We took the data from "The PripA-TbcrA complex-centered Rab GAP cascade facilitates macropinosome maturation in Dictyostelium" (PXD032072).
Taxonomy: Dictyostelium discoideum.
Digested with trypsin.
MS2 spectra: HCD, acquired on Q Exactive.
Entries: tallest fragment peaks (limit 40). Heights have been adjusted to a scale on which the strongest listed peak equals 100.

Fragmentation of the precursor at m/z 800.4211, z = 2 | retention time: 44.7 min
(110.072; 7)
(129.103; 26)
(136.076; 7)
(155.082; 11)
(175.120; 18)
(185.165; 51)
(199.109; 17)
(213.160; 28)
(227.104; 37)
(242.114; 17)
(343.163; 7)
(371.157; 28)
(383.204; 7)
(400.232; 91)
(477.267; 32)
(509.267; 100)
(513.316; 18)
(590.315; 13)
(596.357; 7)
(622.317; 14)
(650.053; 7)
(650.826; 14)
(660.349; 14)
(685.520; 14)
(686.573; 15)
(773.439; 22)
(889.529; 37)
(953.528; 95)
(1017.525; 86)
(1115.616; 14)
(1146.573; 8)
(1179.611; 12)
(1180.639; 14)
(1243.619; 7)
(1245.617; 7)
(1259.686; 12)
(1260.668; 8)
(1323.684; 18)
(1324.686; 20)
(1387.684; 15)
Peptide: LVSGPEPM[Oxidation]IM[Oxidation]IPQR
Probability: 99%
Mods: oxidation on M8 and oxidation on M10
Calculated monoisotopic mass: 1598.8160 Da
Precursor error: +7.3 ppm
Matched intensity: 81%
Protein: Major vault protein alpha (mvpA, P34118)
Residues: 43-56
Measured neutral mass: 1598.828 Da
Annotated peaks:
GP internal: 155.082
y1: 175.120
a2: 185.165
PE-28 internal: 199.109
b2: 213.160
PE internal: 227.104
SGP internal: 242.114
SGPE internal: 371.157
y3-17: 383.204
y3: 400.232
y8-64^2+: 477.267
y8^2+: 509.267
y4: 513.316
y10-64^2+: 590.315
y5-64: 596.357
y10^2+: 622.317
y11^2+: 650.826
y5: 660.349
y6: 773.439
y8-64: 953.528
y8: 1017.525
y9: 1146.573
y10: 1243.619
y12-64: 1323.684
y12-64 13C: 1324.686
y12: 1387.684